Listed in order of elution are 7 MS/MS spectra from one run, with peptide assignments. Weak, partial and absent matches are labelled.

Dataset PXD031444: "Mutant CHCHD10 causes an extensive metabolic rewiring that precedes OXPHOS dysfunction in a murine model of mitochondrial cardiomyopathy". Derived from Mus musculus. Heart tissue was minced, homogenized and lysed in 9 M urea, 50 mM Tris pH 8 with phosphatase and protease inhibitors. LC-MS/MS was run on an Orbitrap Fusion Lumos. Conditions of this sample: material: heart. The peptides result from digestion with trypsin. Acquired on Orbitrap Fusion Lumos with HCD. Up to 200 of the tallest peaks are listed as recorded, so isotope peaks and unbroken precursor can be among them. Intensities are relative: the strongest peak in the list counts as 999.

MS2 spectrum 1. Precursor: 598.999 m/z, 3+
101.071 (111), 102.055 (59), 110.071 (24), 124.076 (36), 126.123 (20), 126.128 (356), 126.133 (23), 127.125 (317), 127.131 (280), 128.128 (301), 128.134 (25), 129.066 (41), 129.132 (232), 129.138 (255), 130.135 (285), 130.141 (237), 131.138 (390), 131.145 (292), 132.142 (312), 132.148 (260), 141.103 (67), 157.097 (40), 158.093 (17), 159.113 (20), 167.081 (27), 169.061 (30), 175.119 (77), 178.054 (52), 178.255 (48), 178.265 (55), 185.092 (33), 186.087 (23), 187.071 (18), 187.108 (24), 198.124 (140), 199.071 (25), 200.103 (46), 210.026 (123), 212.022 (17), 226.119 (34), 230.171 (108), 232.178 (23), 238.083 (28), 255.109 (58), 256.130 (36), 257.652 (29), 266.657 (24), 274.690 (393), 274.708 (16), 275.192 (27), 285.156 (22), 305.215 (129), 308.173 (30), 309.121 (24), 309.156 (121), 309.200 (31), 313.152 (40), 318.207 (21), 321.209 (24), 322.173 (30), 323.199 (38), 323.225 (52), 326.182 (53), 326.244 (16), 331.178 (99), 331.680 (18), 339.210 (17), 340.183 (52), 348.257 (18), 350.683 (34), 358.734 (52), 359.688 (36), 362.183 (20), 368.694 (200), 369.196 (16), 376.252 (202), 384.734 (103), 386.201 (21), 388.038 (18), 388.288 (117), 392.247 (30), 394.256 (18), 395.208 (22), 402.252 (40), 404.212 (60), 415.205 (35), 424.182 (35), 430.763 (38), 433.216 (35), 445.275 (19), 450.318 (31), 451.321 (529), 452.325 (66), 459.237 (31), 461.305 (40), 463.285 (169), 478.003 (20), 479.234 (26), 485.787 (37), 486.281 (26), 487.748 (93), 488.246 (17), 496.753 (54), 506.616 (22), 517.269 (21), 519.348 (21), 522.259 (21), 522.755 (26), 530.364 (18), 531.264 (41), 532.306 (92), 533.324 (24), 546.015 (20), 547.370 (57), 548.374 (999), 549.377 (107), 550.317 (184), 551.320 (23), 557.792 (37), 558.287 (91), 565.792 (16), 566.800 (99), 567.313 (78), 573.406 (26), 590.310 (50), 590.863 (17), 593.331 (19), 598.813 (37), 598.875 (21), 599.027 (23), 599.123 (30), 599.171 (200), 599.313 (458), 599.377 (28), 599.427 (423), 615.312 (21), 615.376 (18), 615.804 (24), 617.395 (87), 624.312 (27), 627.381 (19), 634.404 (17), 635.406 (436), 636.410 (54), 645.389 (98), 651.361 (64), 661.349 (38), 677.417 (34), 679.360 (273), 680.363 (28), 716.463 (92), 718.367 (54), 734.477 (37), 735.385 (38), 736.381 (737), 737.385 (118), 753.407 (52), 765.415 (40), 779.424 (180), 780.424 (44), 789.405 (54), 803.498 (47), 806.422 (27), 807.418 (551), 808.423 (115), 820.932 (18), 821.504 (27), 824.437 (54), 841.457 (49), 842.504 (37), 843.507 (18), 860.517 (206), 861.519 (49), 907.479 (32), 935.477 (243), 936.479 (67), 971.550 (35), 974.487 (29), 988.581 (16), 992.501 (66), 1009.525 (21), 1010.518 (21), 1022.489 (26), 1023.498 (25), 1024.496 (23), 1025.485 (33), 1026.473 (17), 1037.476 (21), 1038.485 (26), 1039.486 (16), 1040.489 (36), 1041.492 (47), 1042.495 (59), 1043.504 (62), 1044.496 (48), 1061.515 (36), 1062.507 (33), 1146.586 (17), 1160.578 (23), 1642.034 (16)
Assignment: [TMTpro]-ASSEGAQGS[Dehydrated]VSPK[TMTpro]
Assignment confidence: very likely, 90%
Taxon: Mus musculus
Annotated peaks: 451.321: y1, 548.374: y2, 274.690: y2++, 635.406: y3, 318.207: y3++, 734.477: y4, 803.498: y5, 402.252: y5++, 860.517: y6, 430.763: y6++, 988.581: y7, 376.252: b1, 463.285: b2, 550.317: b3, 679.360: b4, 736.381: b5, 807.418: b6, 935.477: b7, 992.501: b8, 1061.515: b9, 1160.578: b10, 530.364: y2-H2O, 617.395: y3-H2O, 309.200: y3-H2O++, 716.463: y4-H2O, 358.734: y4-H2O++, 842.504: y6-H2O, 971.550: y7-NH3, 485.787: y7-H2O++, 486.281: y7-NH3++, 445.275: b2-H2O, 532.306: b3-H2O, 661.349: b4-H2O, 718.367: b5-H2O, 789.405: b6-H2O, 974.487: b8-H2O, 1043.504: b9-H2O, 348.257: a1, 651.361: a4, 779.424: a6, 907.479: a7, 593.331: p-NH3+++, 129.066: int. GA, 157.097: int. SP-CO, 158.093: int. QG-CO, 159.113: int. VS-CO, 167.081: int. SP-H2O, 169.061: int. EG-H2O, 185.092: int. SP, 186.087: int. QG, 187.071: int. EG, 187.108: int. VS, 200.103: int. AQ, 226.119: int. GS[Dehydrated]V, 255.109: int. QGS[Dehydrated], 256.130: int. S[Dehydrated]VS, 313.152: int. GS[Dehydrated]VS, 101.071: immonium Q, 102.055: immonium E, 305.215: whole tag, 126.123: reporter ion, 126.128: reporter ion, 126.133: reporter ion, 127.125: reporter ion, 127.131: reporter ion, 128.128: reporter ion, 128.134: reporter ion, 129.132: reporter ion, 129.138: reporter ion, 130.135: reporter ion, 130.141: reporter ion, 131.138: reporter ion, 131.145: reporter ion, 132.142: reporter ion, 132.148: reporter ion, 275.192: y2++ M+1, 452.325: y1 M+1, 549.377: y2 M+1, 551.320: b3 M+1, 636.410: y3 M+1, 680.363: b4 M+1, 737.385: b5 M+1, 780.424: a6 M+1, 808.423: b6 M+1, 843.507: y6-H2O M+1, 861.519: y6 M+1, 936.479: b7 M+1

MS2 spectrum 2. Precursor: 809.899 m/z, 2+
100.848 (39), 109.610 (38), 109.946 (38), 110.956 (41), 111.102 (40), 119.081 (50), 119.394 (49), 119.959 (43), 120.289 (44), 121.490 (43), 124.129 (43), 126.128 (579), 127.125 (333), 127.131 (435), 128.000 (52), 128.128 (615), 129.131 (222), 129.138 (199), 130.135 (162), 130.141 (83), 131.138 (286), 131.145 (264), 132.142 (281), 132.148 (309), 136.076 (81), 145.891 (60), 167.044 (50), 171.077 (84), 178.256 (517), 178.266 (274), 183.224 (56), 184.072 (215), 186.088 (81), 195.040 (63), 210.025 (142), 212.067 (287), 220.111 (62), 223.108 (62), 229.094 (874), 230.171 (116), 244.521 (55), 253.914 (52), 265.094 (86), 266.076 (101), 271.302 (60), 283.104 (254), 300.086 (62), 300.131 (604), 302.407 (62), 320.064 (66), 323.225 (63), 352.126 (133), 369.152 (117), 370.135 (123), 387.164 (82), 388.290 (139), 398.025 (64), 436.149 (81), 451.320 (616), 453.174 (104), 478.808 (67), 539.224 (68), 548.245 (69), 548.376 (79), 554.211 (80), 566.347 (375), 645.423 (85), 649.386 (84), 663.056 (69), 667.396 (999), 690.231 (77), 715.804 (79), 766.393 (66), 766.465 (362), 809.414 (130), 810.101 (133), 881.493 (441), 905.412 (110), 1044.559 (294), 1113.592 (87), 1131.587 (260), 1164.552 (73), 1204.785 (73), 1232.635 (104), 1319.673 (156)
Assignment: NNASTSYDVTDK[TMTpro]
Assignment confidence: near certain, 99%
Taxon: Mus musculus
Annotated peaks: 451.320: y1, 566.347: y2, 667.396: y3, 766.465: y4, 881.493: y5, 1044.559: y6, 1131.587: y7, 1232.635: y8, 1319.673: y9, 229.094: b2, 300.131: b3, 387.164: b4, 649.386: y3-H2O, 212.067: b2-NH3, 283.104: b3-NH3, 369.152: b4-H2O, 370.135: b4-NH3, 186.088: int. NA, 136.076: immonium Y, 126.128: reporter ion, 127.125: reporter ion, 127.131: reporter ion, 128.128: reporter ion, 129.131: reporter ion, 129.138: reporter ion, 130.135: reporter ion, 130.141: reporter ion, 131.138: reporter ion, 131.145: reporter ion, 132.142: reporter ion, 132.148: reporter ion

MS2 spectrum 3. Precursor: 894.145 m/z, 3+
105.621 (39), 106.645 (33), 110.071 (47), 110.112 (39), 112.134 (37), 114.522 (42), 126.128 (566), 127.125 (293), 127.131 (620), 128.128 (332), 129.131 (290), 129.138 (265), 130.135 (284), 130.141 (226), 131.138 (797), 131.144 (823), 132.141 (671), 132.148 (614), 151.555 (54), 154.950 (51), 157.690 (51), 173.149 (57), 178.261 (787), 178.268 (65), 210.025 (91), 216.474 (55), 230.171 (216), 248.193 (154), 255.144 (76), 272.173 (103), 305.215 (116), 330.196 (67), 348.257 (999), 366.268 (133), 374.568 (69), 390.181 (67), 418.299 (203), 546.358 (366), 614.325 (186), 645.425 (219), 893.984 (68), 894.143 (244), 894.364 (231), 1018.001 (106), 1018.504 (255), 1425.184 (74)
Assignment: [TMTpro]-LQVPGGDSDEETK[TMTpro]TPSASPR at M+1
Assignment confidence: very likely, 90%
Taxon: Mus musculus
Annotated peaks: 272.173: y2, 614.325: y6, 1018.001: y17++, 418.299: b1, 546.358: b2, 645.425: b3, 255.144: y2-NH3, 305.215: whole tag, 126.128: reporter ion, 127.125: reporter ion, 127.131: reporter ion, 128.128: reporter ion, 129.131: reporter ion, 129.138: reporter ion, 130.135: reporter ion, 130.141: reporter ion, 131.138: reporter ion, 131.144: reporter ion, 132.141: reporter ion, 132.148: reporter ion, 1018.504: y17++ M+1

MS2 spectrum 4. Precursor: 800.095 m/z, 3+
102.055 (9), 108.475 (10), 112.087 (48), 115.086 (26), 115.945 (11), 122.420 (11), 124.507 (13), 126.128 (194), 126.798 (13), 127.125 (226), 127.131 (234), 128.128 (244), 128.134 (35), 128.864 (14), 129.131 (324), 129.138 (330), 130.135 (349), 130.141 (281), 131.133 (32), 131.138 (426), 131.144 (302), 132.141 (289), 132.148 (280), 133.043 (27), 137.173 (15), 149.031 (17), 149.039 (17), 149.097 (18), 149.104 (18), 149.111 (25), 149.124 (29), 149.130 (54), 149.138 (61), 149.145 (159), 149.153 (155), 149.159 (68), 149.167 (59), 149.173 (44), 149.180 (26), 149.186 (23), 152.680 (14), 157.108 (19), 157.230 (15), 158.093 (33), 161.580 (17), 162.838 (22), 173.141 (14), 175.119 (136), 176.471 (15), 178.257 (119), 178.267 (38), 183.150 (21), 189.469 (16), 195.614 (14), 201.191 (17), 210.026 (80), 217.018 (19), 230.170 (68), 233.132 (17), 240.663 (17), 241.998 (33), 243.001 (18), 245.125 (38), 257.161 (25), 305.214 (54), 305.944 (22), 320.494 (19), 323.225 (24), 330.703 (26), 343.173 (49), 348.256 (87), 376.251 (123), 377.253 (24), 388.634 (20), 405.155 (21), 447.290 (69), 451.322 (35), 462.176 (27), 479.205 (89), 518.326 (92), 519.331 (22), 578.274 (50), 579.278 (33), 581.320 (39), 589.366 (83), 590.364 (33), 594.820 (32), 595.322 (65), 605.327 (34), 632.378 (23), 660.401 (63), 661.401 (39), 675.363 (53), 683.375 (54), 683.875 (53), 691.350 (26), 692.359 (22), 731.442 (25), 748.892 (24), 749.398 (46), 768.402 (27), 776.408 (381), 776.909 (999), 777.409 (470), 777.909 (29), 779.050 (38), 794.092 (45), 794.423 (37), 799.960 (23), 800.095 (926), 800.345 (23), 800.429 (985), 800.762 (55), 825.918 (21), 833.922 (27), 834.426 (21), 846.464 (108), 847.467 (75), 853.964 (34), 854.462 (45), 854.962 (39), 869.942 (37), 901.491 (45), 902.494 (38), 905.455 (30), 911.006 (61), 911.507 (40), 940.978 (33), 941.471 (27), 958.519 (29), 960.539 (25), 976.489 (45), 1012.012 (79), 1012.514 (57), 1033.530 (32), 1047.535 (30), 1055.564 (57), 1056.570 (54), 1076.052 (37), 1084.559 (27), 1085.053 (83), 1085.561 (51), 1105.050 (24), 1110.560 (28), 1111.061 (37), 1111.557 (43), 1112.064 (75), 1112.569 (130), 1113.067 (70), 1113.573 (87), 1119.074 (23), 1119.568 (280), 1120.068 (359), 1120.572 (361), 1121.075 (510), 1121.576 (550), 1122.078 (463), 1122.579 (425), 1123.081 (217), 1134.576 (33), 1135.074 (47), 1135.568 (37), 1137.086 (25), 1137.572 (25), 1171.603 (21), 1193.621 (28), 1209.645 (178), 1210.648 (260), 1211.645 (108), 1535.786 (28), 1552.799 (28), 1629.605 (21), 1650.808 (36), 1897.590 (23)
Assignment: [TMTpro]-AAAAAADGERPGPGPLLVGC[Carbamidomethyl]SR at M+1
Assignment confidence: toss-up, 45%
Lower-ranked matches: another sequence or form (toss-up, 55%)
Annotated peaks: 175.119: y1, 479.205: y4, 578.274: y5, 691.350: y6, 901.491: y8, 958.519: y9, 1055.564: y10, 1209.645: y12, 605.327: y12++, 683.375: y13++, 776.408: y15++, 833.922: y16++, 376.251: b1, 447.290: b2, 518.326: b3, 589.366: b4, 660.401: b5, 731.442: b6, 846.464: b7, 594.820: b10++, 748.892: b14++, 853.964: b16++, 157.108: y1-H2O, 158.093: y1-NH3, 245.125: y2-NH3, 405.155: y3-NH3, 462.176: y4-NH3, 1171.603: b10-NH3, 348.256: a1, 794.092: p-NH3+++, 343.173: int. GER, 102.055: immonium E, 112.087: immonium R-NH3, 133.043: immonium C(cam), 305.214: whole tag, 126.128: reporter ion, 127.125: reporter ion, 127.131: reporter ion, 128.128: reporter ion, 128.134: reporter ion, 129.131: reporter ion, 129.138: reporter ion, 130.135: reporter ion, 130.141: reporter ion, 131.133: reporter ion, 131.138: reporter ion, 131.144: reporter ion, 132.141: reporter ion, 132.148: reporter ion, 377.253: b1 M+1, 519.331: b3 M+1, 579.278: y5 M+1, 590.364: b4 M+1, 595.322: b10++ M+1, 661.401: b5 M+1, 683.875: y13++ M+1, 692.359: y6 M+1, 749.398: b14++ M+1, 776.909: y15++ M+1, 777.409: y15++ M+2, 777.909: y15++ M+3, 794.423: p-NH3+++ M+1, 834.426: y16++ M+1, 847.467: b7 M+1, 854.462: b16++ M+1, 854.962: b16++ M+2, 902.494: y8 M+1, 1056.570: y10 M+1, 1210.648: y12 M+1, 1211.645: y12 M+2

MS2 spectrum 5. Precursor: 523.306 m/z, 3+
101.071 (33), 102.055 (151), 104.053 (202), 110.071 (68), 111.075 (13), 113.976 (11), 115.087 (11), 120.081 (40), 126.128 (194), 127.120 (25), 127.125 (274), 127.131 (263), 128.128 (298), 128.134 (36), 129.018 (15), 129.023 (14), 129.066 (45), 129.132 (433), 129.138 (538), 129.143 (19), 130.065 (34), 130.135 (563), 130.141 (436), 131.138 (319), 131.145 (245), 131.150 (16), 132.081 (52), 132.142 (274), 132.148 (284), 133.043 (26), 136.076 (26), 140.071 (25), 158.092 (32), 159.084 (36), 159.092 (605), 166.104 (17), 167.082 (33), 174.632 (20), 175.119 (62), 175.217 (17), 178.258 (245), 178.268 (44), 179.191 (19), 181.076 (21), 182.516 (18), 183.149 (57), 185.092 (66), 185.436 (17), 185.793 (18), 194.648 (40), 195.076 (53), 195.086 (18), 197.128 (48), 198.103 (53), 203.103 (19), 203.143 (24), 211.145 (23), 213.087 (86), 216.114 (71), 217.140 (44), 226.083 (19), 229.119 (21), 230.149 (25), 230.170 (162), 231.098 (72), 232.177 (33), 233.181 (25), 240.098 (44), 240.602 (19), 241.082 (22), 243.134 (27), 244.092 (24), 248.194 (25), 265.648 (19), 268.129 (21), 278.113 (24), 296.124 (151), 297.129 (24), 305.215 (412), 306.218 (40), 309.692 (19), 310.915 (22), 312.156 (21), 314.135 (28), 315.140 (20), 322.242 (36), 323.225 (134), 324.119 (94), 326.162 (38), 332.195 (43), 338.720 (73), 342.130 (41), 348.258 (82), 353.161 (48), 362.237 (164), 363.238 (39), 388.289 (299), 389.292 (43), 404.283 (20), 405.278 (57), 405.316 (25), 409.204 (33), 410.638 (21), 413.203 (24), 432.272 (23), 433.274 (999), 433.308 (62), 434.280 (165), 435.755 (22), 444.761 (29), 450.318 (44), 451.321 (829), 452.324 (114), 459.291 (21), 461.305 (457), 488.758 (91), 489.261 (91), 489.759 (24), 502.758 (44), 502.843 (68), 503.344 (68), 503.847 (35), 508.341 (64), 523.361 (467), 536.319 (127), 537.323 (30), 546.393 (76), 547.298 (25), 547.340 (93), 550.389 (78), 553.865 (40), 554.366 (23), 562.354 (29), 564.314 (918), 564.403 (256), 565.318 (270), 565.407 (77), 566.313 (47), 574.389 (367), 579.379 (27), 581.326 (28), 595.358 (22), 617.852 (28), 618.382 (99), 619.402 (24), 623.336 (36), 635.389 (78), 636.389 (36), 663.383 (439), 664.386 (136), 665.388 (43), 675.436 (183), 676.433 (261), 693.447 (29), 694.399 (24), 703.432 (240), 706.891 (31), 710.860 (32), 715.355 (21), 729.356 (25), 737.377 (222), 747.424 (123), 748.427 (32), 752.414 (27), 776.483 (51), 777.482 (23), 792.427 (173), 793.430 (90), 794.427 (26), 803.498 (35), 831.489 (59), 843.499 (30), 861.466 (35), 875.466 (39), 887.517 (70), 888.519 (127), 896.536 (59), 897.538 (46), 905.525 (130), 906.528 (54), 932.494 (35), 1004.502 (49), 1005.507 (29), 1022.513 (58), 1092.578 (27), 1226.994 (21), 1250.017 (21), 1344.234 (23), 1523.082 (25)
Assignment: [TMTpro]-QMVET[Dehydrated]ELK[TMTpro]
Assignment confidence: likely, 75%
Lower-ranked matches: [TMTpro]-QMVETE[Dehydrated]LK[TMTpro] (long shot, 15%)
The site of the modification is ambiguous.
Taxon: Mus musculus
Annotated peaks, assuming the first: 451.321: y1, 564.403: y2, 693.447: y3, 776.483: y4, 905.525: y5, 433.274: b1, 564.314: b2, 663.383: b3, 792.427: b4, 875.466: b5, 1004.502: b6, 433.308: y1-H2O, 546.393: y2-H2O, 675.436: y3-H2O, 887.517: y5-H2O, 405.278: a1, 536.319: a2, 635.389: a3, 185.092: int. ET[Dehydrated]-CO, 195.076: int. ET[Dehydrated]-H2O, 213.087: int. ET[Dehydrated], 229.119: int. VE, 243.134: int. EL, 312.156: int. VET[Dehydrated], 324.119: int. ET[Dehydrated]E-H2O, 342.130: int. ET[Dehydrated]E, 101.071: immonium Q, 102.055: immonium E, 104.053: immonium M, 305.215: whole tag, 126.128: reporter ion, 127.120: reporter ion, 127.125: reporter ion, 127.131: reporter ion, 128.128: reporter ion, 128.134: reporter ion, 129.132: reporter ion, 129.138: reporter ion, 129.143: reporter ion, 130.135: reporter ion, 130.141: reporter ion, 131.138: reporter ion, 131.145: reporter ion, 131.150: reporter ion, 132.142: reporter ion, 132.148: reporter ion, 306.218: whole tag M+1, 434.280: b1 M+1, 452.324: y1 M+1, 537.323: a2 M+1, 565.318: b2 M+1, 565.407: y2 M+1, 636.389: a3 M+1, 664.386: b3 M+1, 665.388: b3 M+2, 777.482: y4 M+1, 793.430: b4 M+1, 794.427: b4 M+2, 906.528: y5 M+1, 1005.507: b6 M+1

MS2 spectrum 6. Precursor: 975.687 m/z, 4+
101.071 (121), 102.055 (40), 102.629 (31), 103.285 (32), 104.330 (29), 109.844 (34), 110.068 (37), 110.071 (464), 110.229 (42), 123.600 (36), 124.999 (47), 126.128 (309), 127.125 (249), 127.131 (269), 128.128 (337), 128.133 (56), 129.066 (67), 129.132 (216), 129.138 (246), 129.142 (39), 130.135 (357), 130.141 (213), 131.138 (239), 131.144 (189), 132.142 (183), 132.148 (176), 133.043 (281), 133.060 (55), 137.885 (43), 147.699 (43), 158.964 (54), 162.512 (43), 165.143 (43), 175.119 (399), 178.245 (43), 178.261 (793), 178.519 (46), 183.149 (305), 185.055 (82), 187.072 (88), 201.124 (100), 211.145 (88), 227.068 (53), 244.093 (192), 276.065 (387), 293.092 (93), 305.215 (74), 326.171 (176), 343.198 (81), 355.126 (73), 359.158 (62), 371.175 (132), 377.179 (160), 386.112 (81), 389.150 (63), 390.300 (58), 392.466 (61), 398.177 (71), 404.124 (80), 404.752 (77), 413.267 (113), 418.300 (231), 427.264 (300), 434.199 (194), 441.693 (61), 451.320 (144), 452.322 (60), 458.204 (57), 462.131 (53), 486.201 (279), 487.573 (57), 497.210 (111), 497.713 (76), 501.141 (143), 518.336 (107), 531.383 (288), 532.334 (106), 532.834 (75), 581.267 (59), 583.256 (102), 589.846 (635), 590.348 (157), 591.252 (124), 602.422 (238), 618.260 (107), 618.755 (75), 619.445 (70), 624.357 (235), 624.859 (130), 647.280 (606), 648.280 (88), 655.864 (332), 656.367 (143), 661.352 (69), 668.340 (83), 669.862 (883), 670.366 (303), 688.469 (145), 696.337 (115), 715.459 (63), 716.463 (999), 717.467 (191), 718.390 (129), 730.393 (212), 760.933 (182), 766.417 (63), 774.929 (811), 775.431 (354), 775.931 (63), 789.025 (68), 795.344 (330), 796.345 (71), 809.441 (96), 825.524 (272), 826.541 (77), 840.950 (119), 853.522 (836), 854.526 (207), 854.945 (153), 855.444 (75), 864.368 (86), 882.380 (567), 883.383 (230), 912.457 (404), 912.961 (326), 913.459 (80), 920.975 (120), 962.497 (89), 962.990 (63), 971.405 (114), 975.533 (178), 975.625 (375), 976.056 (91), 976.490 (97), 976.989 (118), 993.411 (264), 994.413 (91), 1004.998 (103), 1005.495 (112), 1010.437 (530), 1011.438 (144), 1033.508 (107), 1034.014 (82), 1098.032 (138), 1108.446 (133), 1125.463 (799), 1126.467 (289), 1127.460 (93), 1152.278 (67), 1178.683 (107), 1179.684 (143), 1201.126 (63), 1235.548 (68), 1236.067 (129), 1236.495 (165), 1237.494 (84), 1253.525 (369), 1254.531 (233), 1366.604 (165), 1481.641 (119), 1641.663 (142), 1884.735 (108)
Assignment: [TMTpro]-LLANHPLDC[Carbamidomethyl]PIC[Carbamidomethyl]DQGGEC[Carbamidomethyl]DLQDQSM[Oxidation]MFGSDR
Assignment confidence: toss-up, 50%
Lower-ranked matches: [TMTpro]-LLANHPLDC[Carbamidomethyl]PIC[Carbamidomethyl]DQGGEC[Carbamidomethyl]DLQDQSMM[Oxidation]FGSDR (toss-up, 45%)
The site of the modification is ambiguous.
Taxon: Mus musculus
Annotated peaks, assuming the first: 175.119: y1, 377.179: y3, 434.199: y4, 581.267: y5, 418.300: b1, 531.383: b2, 602.422: b3, 716.463: b4, 853.522: b5, 427.264: b5++, 532.334: b7++, 1178.683: b8, 589.846: b8++, 669.862: b9++, 718.390: b10++, 774.929: b11++, 854.945: b12++, 912.457: b13++, 1004.998: b15++, 1033.508: b16++, 1098.032: b17++, 795.344: y7-CH4SO, 882.380: y8-CH4SO, 1010.437: y9-CH4SO, 1125.463: y10-CH4SO, 1253.525: y11-CH4SO, 1366.604: y12-CH4SO, 1481.641: y13-CH4SO, 1641.663: y14-CH4SO, 661.352: b9-NH3++, 766.417: b11-NH3++, 390.300: a1, 688.469: a4, 825.524: a5, 244.093: int. GGE, 326.171: int. PLD, 371.175: int. C[Carbamidomethyl]PI, 389.150: int. LDC[Carbamidomethyl], 404.124: int. C[Carbamidomethyl]DQ, 462.131: int. GEC[Carbamidomethyl]D, 486.201: int. PLDC[Carbamidomethyl], 583.256: int. PLDC[Carbamidomethyl]P, 696.337: int. PLDC[Carbamidomethyl]PI, 101.071: immonium Q, 102.055: immonium E, 110.071: immonium H, 133.043: immonium C(cam), 305.215: whole tag, 126.128: reporter ion, 127.125: reporter ion, 127.131: reporter ion, 128.128: reporter ion, 128.133: reporter ion, 129.132: reporter ion, 129.138: reporter ion, 129.142: reporter ion, 130.135: reporter ion, 130.141: reporter ion, 131.138: reporter ion, 131.144: reporter ion, 132.142: reporter ion, 132.148: reporter ion, 532.834: b7++ M+1, 590.348: b8++ M+1, 670.366: b9++ M+1, 717.467: b4 M+1, 775.431: b11++ M+1, 775.931: b11++ M+2, 796.345: y7-CH4SO M+1, 854.526: b5 M+1, 855.444: b12++ M+1, 883.383: y8-CH4SO M+1, 912.961: b13++ M+1, 913.459: b13++ M+2, 1005.495: b15++ M+1, 1011.438: y9-CH4SO M+1, 1034.014: b16++ M+1, 1126.467: y10-CH4SO M+1, 1179.684: b8 M+1, 1254.531: y11-CH4SO M+1

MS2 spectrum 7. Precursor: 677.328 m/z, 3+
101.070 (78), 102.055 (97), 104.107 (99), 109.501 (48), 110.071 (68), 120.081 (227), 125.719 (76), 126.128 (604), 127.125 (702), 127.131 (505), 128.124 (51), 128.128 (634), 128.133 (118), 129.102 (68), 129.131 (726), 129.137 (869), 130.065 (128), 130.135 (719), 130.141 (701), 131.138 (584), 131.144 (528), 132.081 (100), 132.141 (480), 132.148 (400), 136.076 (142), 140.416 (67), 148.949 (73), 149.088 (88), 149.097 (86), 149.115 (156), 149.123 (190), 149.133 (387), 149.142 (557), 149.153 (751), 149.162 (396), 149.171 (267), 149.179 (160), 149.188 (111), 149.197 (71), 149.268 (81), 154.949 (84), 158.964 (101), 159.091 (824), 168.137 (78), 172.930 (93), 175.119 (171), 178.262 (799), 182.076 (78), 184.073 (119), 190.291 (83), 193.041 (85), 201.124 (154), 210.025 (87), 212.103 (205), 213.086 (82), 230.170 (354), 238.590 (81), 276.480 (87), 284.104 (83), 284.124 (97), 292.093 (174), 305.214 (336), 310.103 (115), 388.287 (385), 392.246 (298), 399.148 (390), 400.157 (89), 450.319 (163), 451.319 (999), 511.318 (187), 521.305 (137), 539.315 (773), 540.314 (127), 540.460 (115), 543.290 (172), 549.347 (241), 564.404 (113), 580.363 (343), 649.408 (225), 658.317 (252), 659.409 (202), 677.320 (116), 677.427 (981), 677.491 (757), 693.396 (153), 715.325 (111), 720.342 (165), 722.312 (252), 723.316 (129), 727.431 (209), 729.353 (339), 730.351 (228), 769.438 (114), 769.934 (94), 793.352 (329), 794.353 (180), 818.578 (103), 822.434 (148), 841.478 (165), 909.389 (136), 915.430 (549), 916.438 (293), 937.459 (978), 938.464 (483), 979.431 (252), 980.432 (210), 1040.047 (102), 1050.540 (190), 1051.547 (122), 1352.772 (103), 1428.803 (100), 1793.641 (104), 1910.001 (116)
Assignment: [TMTpro]-SFPGEDIWADVM[Oxidation]ADR at M+1
Assignment confidence: near certain, 99%
Taxon: Mus musculus
Annotated peaks: 175.119: y1, 722.312: y6, 793.352: y7, 979.431: y8, 392.246: b1, 539.315: b2, 693.396: b4, 822.434: b5, 937.459: b6, 1050.540: b7, 543.290: y5-CH4SO, 658.317: y6-CH4SO, 729.353: y7-CH4SO, 915.430: y8-CH4SO, 521.305: b2-H2O, 511.318: a2, 284.124: int. PGE, 399.148: int. PGED, 102.055: immonium E, 120.081: immonium F, 159.091: immonium W, 305.214: whole tag, 126.128: reporter ion, 127.125: reporter ion, 127.131: reporter ion, 128.124: reporter ion, 128.128: reporter ion, 128.133: reporter ion, 129.131: reporter ion, 129.137: reporter ion, 130.135: reporter ion, 130.141: reporter ion, 131.138: reporter ion, 131.144: reporter ion, 132.141: reporter ion, 132.148: reporter ion, 540.314: b2 M+1, 723.316: y6 M+1, 730.351: y7-CH4SO M+1, 794.353: y7 M+1, 916.438: y8-CH4SO M+1, 938.464: b6 M+1, 980.432: y8 M+1, 1051.547: b7 M+1